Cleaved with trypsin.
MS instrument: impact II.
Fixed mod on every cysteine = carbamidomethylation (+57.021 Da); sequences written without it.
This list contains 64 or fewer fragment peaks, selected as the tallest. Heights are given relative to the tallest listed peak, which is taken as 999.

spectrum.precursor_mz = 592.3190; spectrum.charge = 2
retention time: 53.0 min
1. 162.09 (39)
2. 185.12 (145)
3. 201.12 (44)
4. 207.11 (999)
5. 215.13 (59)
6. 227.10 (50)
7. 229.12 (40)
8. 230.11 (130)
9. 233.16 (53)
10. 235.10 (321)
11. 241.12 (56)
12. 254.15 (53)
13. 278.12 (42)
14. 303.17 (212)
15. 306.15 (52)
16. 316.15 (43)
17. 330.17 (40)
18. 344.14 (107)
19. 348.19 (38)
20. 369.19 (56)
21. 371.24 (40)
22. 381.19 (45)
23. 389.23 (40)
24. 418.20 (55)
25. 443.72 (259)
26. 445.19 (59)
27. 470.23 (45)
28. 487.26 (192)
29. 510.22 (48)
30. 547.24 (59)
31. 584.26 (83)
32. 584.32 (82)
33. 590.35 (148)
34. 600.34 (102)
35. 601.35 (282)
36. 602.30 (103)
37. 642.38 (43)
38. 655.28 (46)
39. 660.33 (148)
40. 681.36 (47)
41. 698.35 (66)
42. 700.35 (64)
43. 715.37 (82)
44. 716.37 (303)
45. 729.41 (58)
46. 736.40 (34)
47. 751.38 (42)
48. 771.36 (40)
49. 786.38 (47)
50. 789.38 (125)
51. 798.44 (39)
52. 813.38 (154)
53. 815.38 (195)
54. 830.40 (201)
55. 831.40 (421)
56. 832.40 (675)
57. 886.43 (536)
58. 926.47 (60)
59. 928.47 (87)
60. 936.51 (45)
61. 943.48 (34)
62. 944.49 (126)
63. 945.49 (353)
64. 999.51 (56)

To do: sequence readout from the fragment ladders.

Precursor neutral mass is 1182.623 Da (m/z 592.3190, charge state 2+).

y series, C-terminal end first, starting from the mass of water plus a proton (19.018):
y2 303.17: +284.15 = a gap that could be Q + R
y3 418.20: +115.03 = D
y4 547.24: +129.04 = E
y5 660.33: +113.09 = L/I
y6 789.38: +129.05 = E
y7 886.43: +97.05 = P
y8 999.51: +113.08 = L/I
Final y -> MH+: 184.12 = a gap that could be A + L/I

Result: (184.12 Da)LPELED(284.15 Da), incomplete where a mass is shown. I and L are not distinguished.

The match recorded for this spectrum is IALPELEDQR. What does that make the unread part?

Gap 184.12 -> IA (184.121)
Gap 284.15 -> QR (284.160)
The whole peptide comes to 1182.624 Da, against 1182.623 measured.

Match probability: 99%
Peak labels: y2 at 303.17 | y3 at 418.20 | y7++ at 443.72 | y4 at 547.24 | y5 at 660.33 | y6-H2O at 771.36 | y6 at 789.38 | y7 at 886.43 | y8 at 999.51